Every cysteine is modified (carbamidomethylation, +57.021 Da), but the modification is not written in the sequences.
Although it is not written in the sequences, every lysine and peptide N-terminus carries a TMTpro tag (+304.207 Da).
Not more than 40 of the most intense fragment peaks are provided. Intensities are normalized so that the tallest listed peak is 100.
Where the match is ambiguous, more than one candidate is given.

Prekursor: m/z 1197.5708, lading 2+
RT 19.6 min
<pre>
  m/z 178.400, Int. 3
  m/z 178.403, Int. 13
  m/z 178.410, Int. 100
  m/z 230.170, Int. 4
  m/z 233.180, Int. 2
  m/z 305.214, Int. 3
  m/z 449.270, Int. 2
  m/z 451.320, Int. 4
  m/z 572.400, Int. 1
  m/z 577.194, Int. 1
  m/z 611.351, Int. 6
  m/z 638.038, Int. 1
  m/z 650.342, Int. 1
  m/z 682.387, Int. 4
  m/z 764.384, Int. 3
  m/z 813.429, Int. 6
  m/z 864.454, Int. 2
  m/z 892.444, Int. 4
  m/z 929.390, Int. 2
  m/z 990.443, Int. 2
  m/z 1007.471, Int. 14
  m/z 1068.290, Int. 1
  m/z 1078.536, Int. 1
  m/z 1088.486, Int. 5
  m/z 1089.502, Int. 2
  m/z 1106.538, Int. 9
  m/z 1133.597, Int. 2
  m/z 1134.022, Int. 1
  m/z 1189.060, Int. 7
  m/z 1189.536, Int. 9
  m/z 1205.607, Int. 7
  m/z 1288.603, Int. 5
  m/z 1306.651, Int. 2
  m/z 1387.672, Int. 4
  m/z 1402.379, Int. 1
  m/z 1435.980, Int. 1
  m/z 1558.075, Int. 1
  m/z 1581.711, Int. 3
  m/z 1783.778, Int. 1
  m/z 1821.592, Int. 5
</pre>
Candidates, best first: {"GSSNNQDVVTCDMACK": "confident, 99%"}
Mods: only the fixed ones
Formula: C83[13C]14H162N24[15N]4O35S3
Intensity explained: 41%
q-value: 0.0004
Protein: Transmembrane protein 214 (TMEM214, Q6NUQ4)
Species: Homo sapiens
Neutral mass: 2393.127 Da
Order not shown by the fragments: G1-S2, S3-N4, C11-D12
Ions assigned: 305.214 whole tag | 449.270 b2 | 451.320 y1 | 611.351 y2 | 650.342 b4 | 682.387 y3 | 764.384 b5 | 813.429 y4 | 864.454 a6 | 892.444 b6 | 990.443 b7-17 | 1007.471 b7 | 1088.486 y6 | 1106.538 b8 | 1189.060 p-17(2+) | 1189.536 y7 | 1205.607 b9 | 1288.603 y8 | 1306.651 b10 | 1387.672 y9 | 1581.711 b12 | 1783.778 b14

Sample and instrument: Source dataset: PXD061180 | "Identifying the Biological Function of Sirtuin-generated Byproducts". Taxonomy: Homo sapiens. The sample: strain: HCT116; material: cell lysate; extract: soluble fraction after 48-58 °C heat gradient; multiplexed treatments: water control, O-acetyl-ADP-ribose, ADP-ribose, nicotinamide, NAD, AMP (1 mM each). Cleavage enzyme: trypsin. Tandem mass spectra were obtained on Orbitrap Fusion Lumos by means of HCD fragmentation.